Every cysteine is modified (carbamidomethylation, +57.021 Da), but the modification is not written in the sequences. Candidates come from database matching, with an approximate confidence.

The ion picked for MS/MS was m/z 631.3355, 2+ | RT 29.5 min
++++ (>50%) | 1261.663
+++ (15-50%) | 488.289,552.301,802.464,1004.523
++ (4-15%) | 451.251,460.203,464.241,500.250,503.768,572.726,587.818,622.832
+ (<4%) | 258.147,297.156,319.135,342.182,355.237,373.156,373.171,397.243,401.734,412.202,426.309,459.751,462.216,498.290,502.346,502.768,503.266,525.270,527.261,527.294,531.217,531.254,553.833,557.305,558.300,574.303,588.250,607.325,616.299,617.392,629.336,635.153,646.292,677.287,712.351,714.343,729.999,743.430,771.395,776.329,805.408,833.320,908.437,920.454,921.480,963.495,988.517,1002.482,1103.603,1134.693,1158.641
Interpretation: SAVSDWKPMLK (very high, 99%)
Elemental formula: C57H92N14O16S | Mass error: +2.2 ppm | Intensity explained: 63% | Cleavages seen: 7 of 10 | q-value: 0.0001 | Protein's organism: Brucella abortus | Precursor neutral mass: 1260.656 Da
Ion assignments:
prec+ 1261.663
y8+ 1004.523
y9++ 552.301
y6+ 802.464
y4+ 488.289
prec-NH3++ 622.832
y10++ 587.818
b5+ 460.203
b3+ 258.147
y6++ 401.734
b6+ 646.292
int(AVSD) 373.171
y8++ 502.768
y9+ 1103.603
b9+ 1002.482
int(DWKP) 527.261

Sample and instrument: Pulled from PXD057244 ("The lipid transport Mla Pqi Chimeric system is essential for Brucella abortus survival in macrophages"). The sample derives from Brucella abortus. Recorded for this sample: material: cell lysate; extract: Strep-tag affinity pull-down of MpcA (MagStrep XT beads). enzyme=trypsin. Mass spectrometer used: timsTOF Pro.